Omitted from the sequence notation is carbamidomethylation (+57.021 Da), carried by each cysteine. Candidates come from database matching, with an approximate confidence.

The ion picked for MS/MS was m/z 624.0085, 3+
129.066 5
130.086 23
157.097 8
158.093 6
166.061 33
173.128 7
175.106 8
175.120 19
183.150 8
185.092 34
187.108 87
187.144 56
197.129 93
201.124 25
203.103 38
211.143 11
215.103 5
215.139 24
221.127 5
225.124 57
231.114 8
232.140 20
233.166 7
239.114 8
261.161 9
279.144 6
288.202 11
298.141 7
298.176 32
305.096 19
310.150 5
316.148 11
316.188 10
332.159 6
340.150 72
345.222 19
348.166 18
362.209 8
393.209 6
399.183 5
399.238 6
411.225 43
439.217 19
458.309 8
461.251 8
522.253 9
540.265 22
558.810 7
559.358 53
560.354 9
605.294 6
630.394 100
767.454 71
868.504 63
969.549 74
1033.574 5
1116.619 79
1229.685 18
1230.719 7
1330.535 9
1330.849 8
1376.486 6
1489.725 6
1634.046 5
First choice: (-17.03)-QIDVTTIFTTHATLLGR [secure]
Formula: C84H136N22O26; Calculated mass: 1868.9996 Da; Error: +2.2 ppm; Matched intensity: 83%; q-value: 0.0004; Protein: Glycogen [starch] synthase (SMACR_06646, A0A8S8ZZL8); Residues: 181-197; Species: Sordaria macrospora
Fragment ions: [(158.093, "y1-NH3"), (173.128, "int VT-CO"), (175.120, "y1"), (185.092, "int TT-H2O"), (187.108, "int DV-CO"), (187.144, "int TI-CO"), (197.129, "a2"), (201.124, "int VT"), (203.103, "int TT"), (215.103, "int DV"), (215.139, "int TI"), (225.124, "b2"), (232.140, "y2"), (233.166, "int IF-CO"), (239.114, "int TH"), (261.161, "int IF"), (298.141, "int DVT-H2O"), (298.176, "int TTI-H2O"), (310.150, "int THA"), (316.148, "int DVT"), (316.188, "int TTI"), (340.150, "b3"), (345.222, "y3"), (362.209, "int TIF"), (411.225, "a4"), (439.217, "b4"), (458.309, "y4"), (522.253, "b5-H2O"), (540.265, "b5"), (558.810, "y10++"), (559.358, "y5"), (630.394, "y6"), (767.454, "y7"), (868.504, "y8"), (969.549, "y9"), (1116.619, "y10"), (1229.685, "y11")]

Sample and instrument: Sample organism: Sordaria macrospora. Conditions of this sample: genotype: wild type; medium: SWG medium. Proteins were proteolysed with trypsin. Which instrument and fragmentation? Q Exactive HF and HCD.